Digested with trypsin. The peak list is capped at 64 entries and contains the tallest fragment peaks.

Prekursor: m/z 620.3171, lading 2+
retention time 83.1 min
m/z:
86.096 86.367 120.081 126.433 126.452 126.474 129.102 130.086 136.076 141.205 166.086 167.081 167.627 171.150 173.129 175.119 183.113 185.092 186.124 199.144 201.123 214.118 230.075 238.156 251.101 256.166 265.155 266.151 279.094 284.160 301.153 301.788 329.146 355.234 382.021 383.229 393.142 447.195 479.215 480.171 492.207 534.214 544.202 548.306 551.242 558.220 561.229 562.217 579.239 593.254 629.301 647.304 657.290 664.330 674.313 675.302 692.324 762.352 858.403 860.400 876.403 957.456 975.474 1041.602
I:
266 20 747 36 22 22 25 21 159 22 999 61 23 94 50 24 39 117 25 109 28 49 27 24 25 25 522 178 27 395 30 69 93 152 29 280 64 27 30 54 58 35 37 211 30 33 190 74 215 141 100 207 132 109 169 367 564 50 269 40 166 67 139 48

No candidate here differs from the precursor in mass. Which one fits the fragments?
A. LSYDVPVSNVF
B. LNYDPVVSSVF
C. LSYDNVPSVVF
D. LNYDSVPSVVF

C
b and y ions matched to peaks: 5 for A, 3 for B, 9 for C and 7 for D.

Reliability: 99%
Annotation: y1 (166.086); y2 (265.155); y5 (548.306); b2 (201.123); b4 (479.215); b5 (593.254); b6 (692.324); b8 (876.403); b9 (975.474); b2-H2O (183.113); b6-H2O (674.313); b6-NH3 (675.302); b8-H2O (858.403); b9-H2O (957.456); a2 (173.129); a6 (664.330); internal PS-H2O (167.081); internal VV-CO (171.150); internal PS (185.092); internal NV-CO (186.124); internal VV (199.144); internal NV (214.118); internal DN (230.075); internal SY (251.101); internal VPS-H2O (266.151); internal VPS (284.160); internal DNV (329.146); internal VPSV (383.229); internal YDN (393.142); internal SYDN (480.171); internal YDNV (492.207); imm(L/I) (86.096); imm(F) (120.081); imm(Y) (136.076)